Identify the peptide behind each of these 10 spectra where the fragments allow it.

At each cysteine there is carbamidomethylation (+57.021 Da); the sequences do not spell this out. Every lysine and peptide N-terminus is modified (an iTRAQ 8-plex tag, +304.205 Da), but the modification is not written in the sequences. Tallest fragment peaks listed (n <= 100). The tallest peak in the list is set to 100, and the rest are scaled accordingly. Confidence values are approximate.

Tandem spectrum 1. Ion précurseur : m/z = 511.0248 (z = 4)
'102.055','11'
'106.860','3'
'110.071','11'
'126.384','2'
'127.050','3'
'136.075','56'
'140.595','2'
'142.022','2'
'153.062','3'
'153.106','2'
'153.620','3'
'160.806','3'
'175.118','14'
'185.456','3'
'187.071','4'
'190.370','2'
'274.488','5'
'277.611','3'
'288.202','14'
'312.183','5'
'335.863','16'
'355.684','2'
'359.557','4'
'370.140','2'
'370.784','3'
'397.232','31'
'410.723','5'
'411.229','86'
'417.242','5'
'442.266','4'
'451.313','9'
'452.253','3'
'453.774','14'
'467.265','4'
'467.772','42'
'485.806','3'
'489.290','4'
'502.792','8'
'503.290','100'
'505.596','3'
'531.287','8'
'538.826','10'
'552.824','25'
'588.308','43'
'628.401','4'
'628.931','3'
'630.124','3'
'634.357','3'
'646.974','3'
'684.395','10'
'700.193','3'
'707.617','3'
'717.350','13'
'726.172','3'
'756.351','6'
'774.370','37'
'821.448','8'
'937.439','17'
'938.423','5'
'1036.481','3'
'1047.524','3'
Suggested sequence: HLEHIAVYGEGNELR, very strong
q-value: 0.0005; Protein: Glutamine synthetase (PTTT1_LOCUS15412, A0A8J9X178); Neutral mass: 2040.070 Da; Residues the ladder does not order: L2-E3
Fragment matches:
102.055: imm(E)
110.071: imm(H)
136.075: imm(Y)
175.118: y1
187.071: int GE
274.488: b4³⁺
288.202: y2
312.183: b5³⁺
335.863: b6³⁺
411.229: b4²⁺
417.242: y3
442.266: b1
467.772: b5²⁺
503.290: b6²⁺
531.287: y4
552.824: b7²⁺
588.308: y5
634.357: b8²⁺
684.395: b3
717.350: y6
756.351: y7-H2O
774.370: y7
821.448: b4
937.439: y8

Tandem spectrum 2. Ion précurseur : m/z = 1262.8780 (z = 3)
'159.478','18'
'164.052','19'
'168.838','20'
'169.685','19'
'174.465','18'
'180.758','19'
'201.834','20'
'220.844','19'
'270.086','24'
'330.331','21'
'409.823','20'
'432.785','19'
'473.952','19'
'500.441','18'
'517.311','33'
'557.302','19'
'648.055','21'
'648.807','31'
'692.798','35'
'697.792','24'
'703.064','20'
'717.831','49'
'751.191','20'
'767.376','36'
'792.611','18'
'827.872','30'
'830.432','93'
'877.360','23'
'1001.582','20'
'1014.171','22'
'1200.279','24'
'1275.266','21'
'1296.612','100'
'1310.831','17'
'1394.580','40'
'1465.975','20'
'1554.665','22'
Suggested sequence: M[Oxidation]FTIHDM[Oxidation]GDNVGYTSEEEPGNES[Phospho]PSELTAGR, weak
Neutral mass: 3785.612 Da
Fragment matches:
517.311: y5
648.807: y13-H3PO4²⁺
692.798: b9²⁺
697.792: y13²⁺
827.872: b12²⁺
830.432: y8
1296.612: y13-H3PO4
1394.580: y13
1554.665: y15-H3PO4

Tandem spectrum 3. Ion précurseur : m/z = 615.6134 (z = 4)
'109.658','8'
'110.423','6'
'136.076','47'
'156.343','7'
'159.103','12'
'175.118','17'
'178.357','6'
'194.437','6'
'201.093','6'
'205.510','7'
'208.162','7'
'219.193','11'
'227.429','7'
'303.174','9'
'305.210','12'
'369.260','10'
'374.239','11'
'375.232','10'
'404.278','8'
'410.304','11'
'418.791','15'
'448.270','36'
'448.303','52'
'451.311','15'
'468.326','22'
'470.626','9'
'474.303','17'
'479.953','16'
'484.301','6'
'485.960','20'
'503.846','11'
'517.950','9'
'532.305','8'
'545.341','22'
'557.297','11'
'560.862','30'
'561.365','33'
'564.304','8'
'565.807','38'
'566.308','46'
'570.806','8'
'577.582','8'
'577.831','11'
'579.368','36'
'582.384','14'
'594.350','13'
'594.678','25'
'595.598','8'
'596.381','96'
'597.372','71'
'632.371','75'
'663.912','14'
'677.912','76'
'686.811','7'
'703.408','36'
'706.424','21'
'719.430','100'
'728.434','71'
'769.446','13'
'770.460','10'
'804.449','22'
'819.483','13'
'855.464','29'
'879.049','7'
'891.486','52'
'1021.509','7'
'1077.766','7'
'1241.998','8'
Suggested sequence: KVVAGGAYTLSTASAVTVR, very strong
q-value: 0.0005; Protein: 60S ribosomal protein L37a (PTTT1_LOCUS16055, A0A8J9T0P3); Neutral mass: 2458.424 Da; Residues the ladder does not order: T17-V18
Fragment matches:
136.076: imm(Y)
175.118: y1
305.210: cleaved tag
369.260: b1²⁺
375.232: y3
418.791: b2²⁺
468.326: b3²⁺
474.303: y4
503.846: b4²⁺
545.341: y5
560.862: b6²⁺
561.365: b6²⁺ 13C
596.381: b7²⁺
632.371: y6
677.912: b8²⁺
703.408: y7
719.430: b9-H2O²⁺
728.434: b9²⁺
804.449: y8
819.483: b11-H2O²⁺
891.486: y9

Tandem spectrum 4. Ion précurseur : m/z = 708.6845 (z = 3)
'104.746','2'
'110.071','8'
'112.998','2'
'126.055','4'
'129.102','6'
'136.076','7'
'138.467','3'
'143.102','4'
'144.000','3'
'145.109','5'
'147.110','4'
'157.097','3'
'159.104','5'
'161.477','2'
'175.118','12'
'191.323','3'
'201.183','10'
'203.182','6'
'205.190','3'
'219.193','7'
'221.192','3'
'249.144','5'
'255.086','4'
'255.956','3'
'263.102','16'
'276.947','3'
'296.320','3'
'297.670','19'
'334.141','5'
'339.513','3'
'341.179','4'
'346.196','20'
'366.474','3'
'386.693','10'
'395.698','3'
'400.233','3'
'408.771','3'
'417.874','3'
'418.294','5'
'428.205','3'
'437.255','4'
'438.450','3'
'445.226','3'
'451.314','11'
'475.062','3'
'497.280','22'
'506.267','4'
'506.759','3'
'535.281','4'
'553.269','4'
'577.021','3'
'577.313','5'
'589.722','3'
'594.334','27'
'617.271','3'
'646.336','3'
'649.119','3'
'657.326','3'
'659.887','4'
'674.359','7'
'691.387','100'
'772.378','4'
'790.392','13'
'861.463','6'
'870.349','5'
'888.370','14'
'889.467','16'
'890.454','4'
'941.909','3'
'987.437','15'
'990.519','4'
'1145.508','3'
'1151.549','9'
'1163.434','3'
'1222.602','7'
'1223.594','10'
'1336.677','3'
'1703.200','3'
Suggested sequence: SAS[Phospho]NSGVFDALPPPPQR, weak / S[Phospho]ASNSGVFDALPPPPQR, weak / SASNS[Phospho]GVFDALPPPPQR, very weak
The doubt is over which residue is modified.
Protein: PDZ GRASP-type domain-containing protein (PHATRDRAFT_50387, B7GDY6); Neutral mass: 2123.032 Da
Fragment matches under the best match:
129.102: int GV-CO
157.097: int GV
175.118: y1
249.144: y4²⁺
263.102: int FD
297.670: y5²⁺
346.196: y6²⁺
400.233: y3
497.280: y4
577.313: y5-NH3
594.334: y5
646.336: b4-H3PO4
674.359: y6-NH3
691.387: y6
790.392: b6-H3PO4
888.370: b6
889.467: b7-H3PO4
987.437: b7
990.519: y9
1151.549: b9-H3PO4
1222.602: b10-H3PO4

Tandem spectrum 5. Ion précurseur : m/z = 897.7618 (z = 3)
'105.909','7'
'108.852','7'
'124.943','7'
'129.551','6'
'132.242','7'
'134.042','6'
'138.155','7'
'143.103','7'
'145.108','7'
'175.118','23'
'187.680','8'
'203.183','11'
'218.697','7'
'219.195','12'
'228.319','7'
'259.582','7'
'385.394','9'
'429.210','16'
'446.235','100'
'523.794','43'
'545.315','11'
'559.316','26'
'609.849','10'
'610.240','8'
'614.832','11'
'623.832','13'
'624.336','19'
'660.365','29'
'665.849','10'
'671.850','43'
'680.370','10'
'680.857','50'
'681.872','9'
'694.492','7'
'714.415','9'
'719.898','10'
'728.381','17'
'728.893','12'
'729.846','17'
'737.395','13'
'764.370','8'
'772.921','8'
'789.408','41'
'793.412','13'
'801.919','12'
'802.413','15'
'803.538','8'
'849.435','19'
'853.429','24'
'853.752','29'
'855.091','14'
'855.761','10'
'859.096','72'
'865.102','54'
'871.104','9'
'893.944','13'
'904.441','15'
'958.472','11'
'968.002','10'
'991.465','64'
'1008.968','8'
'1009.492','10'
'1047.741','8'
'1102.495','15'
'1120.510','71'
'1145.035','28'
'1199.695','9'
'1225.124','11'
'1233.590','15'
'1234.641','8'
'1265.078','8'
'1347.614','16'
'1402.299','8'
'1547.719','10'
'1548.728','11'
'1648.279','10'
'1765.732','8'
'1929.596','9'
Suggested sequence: TLRQSSS[Phospho]AENLESDETIPSSR, weak / TLRQSS[Phospho]SAENLESDETIPSSR, very weak / T[Phospho]LRQSSSAENLESDETIPSSR, very weak / TLRQS[Phospho]SSAENLESDETIPSSR, very weak
The doubt is over which residue is modified.
Protein: Uncharacterized protein (PTTT1_LOCUS11154, A0A8J9SYL6); Neutral mass: 2690.264 Da
Fragment matches under the best match:
175.118: y1
429.210: y4-NH3
446.235: y4
523.794: b7-H3PO4²⁺
559.316: y5
623.832: b9-H3PO4²⁺
624.336: b9-H3PO4²⁺ 13C
660.365: y6
680.857: b10-H3PO4²⁺
729.846: b10²⁺
737.395: b11-H3PO4²⁺
789.408: y7
801.919: b12-H3PO4²⁺
865.102: precursor-H3PO4³⁺
904.441: y8
991.465: y9
1102.495: y10-H2O
1120.510: y10
1233.590: y11
1547.719: y14
1548.728: y14 13C

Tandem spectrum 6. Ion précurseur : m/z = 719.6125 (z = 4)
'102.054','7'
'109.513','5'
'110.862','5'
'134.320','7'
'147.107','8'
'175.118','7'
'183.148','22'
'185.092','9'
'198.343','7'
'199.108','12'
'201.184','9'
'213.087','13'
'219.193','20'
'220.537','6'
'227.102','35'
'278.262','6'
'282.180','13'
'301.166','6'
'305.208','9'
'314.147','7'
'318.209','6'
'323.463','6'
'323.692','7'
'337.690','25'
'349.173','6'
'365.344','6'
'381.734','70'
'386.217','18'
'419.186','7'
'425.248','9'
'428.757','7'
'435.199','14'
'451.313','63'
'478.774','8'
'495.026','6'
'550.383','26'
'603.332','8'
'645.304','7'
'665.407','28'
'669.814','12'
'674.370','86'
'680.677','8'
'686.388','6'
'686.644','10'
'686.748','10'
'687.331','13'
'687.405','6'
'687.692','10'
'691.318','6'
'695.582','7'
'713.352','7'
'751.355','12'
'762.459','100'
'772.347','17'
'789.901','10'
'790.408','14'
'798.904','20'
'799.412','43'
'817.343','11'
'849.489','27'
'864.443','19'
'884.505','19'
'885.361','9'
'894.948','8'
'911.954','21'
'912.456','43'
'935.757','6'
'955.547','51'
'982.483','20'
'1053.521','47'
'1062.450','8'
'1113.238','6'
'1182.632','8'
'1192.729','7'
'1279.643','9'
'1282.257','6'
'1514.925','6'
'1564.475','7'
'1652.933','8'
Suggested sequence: TQS[Phospho]APIAPEPSFSGGGSASPDVK, moderate / T[Phospho]QSAPIAPEPSFSGGGSASPDVK, very weak
The doubt is over which residue is modified.
Protein: Chloride channel protein (PHATRDRAFT_47784, B7G4W5); Neutral mass: 2874.421 Da
Fragment matches under the best match:
102.054: imm(E)
185.092: int PS
199.108: int PE-CO
213.087: int PD
227.102: int PE
282.180: int API
305.208: cleaved tag
381.734: y4²⁺
419.186: int PSFS
425.248: y5²⁺
451.313: y1
550.383: y2
603.332: b3-H3PO4
665.407: y3
674.370: b4-H3PO4
762.459: y4
772.347: b4
789.901: y14-H2O²⁺
790.408: y14-H2O²⁺ 13C
798.904: y14²⁺
849.489: y5
884.505: b6-H3PO4
911.954: y16²⁺
912.456: y16²⁺ 13C
955.547: b7-H3PO4
982.483: b6
1053.521: b7

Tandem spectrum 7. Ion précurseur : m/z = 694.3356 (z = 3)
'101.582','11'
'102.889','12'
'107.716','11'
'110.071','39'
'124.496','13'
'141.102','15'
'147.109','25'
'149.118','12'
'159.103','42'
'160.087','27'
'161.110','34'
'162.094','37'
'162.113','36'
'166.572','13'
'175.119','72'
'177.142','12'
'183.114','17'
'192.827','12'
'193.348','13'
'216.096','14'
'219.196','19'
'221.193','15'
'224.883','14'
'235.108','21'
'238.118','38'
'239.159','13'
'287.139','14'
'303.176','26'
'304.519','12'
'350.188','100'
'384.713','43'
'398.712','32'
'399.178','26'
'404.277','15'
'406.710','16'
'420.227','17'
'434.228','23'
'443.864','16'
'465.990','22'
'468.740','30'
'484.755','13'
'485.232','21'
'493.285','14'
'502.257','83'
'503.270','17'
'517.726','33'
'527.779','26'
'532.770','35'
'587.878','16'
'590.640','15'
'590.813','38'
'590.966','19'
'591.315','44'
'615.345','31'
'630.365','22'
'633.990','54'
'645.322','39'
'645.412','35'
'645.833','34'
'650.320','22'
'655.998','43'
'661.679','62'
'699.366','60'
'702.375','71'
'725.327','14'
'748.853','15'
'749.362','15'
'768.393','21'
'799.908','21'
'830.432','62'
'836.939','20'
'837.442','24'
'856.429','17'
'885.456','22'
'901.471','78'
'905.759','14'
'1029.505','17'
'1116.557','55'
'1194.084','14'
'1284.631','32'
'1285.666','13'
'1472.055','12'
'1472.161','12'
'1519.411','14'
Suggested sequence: TSHS[Phospho]PASQAQSLPTER, strong / TS[Phospho]HSPASQAQSLPTER, very weak / T[Phospho]SHSPASQAQSLPTER, very weak
The doubt is over which residue is modified.
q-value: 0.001; Protein: Uncharacterized protein (PHATRDRAFT_45556, B7FY31); Neutral mass: 2079.985 Da; Residues the ladder does not order: T1-S2, H3-S4, P5-A6, S7-Q8, P13-E15
Fragment matches under the best match:
110.071: imm(H)
175.119: y1
216.096: int SQ
287.139: y2-NH3
350.188: b4-H3PO4²⁺
398.712: b5-H3PO4²⁺
399.178: b4²⁺
406.710: y7-H2O²⁺
434.228: b6-H3PO4²⁺
485.232: y4-NH3
493.285: b2
502.257: y4
517.726: b7-H2O²⁺
615.345: y5
661.679: precursor-H3PO4³⁺
699.366: b4-H3PO4
702.375: y6
725.327: b11-NH3²⁺
830.432: y7
901.471: y8
1116.557: y10
1284.631: y12

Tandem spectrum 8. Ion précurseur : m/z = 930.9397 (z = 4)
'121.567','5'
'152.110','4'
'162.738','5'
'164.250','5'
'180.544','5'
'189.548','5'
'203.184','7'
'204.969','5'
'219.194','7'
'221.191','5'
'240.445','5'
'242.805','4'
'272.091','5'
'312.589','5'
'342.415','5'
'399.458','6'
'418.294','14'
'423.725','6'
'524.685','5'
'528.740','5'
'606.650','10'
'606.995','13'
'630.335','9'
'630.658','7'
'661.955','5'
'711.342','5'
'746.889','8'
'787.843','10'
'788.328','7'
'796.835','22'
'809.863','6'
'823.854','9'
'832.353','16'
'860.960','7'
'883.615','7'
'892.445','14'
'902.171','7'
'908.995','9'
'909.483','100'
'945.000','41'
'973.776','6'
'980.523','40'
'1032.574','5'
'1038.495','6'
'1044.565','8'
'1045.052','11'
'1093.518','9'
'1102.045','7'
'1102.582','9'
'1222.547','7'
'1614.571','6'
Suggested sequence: LSEEESNES[Phospho]EDGAAAPLDEYDSDKK, moderate / LSEEES[Phospho]NESEDGAAAPLDEYDSDKK, very weak
The doubt is over which residue is modified.
Protein: Purine permease (PHATRDRAFT_52619, B7GBV6); Neutral mass: 3719.730 Da
Fragment matches under the best match:
418.294: b1
606.650: y10³⁺
630.335: y11³⁺
746.889: y7²⁺
860.960: y9²⁺
883.615: y2
892.445: b5
909.483: y10²⁺
945.000: y11²⁺
980.523: y12²⁺
1044.565: y14²⁺
1093.518: b7
1102.045: y15²⁺
1222.547: b8

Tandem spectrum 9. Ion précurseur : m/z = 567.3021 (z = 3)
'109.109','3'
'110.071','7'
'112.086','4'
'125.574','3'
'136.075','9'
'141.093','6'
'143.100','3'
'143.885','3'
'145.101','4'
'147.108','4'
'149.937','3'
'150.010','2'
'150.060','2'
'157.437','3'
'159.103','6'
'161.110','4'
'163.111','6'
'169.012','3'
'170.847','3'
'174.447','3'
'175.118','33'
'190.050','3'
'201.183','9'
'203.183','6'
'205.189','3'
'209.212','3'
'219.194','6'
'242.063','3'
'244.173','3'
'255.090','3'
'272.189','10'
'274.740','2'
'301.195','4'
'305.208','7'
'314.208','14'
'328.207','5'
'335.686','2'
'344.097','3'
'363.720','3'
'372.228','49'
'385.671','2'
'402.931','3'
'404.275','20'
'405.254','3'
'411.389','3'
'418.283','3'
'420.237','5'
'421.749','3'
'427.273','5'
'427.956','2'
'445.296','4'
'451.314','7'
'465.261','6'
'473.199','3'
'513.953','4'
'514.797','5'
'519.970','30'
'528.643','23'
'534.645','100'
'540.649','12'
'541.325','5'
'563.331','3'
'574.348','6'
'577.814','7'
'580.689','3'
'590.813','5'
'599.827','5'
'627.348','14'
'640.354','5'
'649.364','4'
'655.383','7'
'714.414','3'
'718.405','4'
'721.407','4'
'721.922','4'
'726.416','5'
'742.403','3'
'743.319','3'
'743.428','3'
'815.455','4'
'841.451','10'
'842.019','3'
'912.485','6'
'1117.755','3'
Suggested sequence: VTS[Phospho]VADAEVIRR, moderate / VT[Phospho]SVADAEVIRR, very weak
The doubt is over which residue is modified.
Protein: Phenylalanine--tRNA ligase alpha subunit (PTTT1_LOCUS4558, A0A8J9S2H4); Neutral mass: 1698.884 Da
Fragment matches under the best match:
112.086: imm(R-NH3)
175.118: y1
272.189: y4²⁺
363.720: y6-NH3²⁺
372.228: y6²⁺
404.275: b1
427.273: y3-NH3
465.261: y8²⁺
514.797: y9²⁺
534.645: precursor-H3PO4³⁺
574.348: b3-H3PO4
599.827: y11-H3PO4²⁺
655.383: y5-NH3
714.414: b11-H3PO4²⁺
726.416: y6-NH3
841.451: y7-NH3
912.485: y8-NH3

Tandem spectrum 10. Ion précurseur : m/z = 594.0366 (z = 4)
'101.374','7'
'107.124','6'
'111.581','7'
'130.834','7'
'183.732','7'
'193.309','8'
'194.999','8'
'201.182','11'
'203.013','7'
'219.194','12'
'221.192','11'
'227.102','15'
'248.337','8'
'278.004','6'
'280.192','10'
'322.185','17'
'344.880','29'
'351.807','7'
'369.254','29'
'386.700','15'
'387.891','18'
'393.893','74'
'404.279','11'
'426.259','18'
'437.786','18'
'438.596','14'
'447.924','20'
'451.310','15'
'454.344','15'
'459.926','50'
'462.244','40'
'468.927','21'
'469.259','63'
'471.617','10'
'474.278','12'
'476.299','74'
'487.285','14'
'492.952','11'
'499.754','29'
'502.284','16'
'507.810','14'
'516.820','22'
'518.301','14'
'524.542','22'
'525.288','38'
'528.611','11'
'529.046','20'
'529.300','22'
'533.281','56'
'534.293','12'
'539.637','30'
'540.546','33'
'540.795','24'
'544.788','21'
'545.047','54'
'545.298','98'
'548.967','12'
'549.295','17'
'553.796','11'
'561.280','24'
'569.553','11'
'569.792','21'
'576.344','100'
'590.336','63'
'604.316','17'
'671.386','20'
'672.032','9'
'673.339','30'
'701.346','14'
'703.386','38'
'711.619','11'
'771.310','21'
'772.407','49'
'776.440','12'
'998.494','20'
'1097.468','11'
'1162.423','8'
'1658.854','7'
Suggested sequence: KHGTM[Oxidation]PEVS[Phospho]AAAS[Phospho]FR, very strong
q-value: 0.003; Protein: Nitrate/nitrite transporter (PTTT1_LOCUS48196, A0A8J9X9F9); Neutral mass: 2372.117 Da; Residues the ladder does not order: G3-T4, P6-E7, S9-S13, F14-R15
Fragment matches:
322.185: y2
344.880: b4³⁺
369.254: b1²⁺
393.893: b5³⁺
437.786: b2²⁺
462.244: y4-H3PO4
469.259: b7³⁺
502.284: b8³⁺
507.810: b4-H2O²⁺
516.820: b4²⁺
533.281: y5-H3PO4
590.336: b5²⁺
604.316: y6-H3PO4
703.386: b7²⁺
771.310: y7-H3PO4

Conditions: Organism(s): Phaeodactylum tricornutum. The diatom Phaeodactylum tricornutum was grown under varying iron levels over a diel cycle, or under short-term nitrogen changes with different nitrogen sources. The proteome and phosphoproteome were profiled with iTRAQ labelling to find phosphorylation changes tied to nutrient status. Proteins were cut into peptides with trypsin. The instrument in this experiment was LTQ Orbitrap Velos.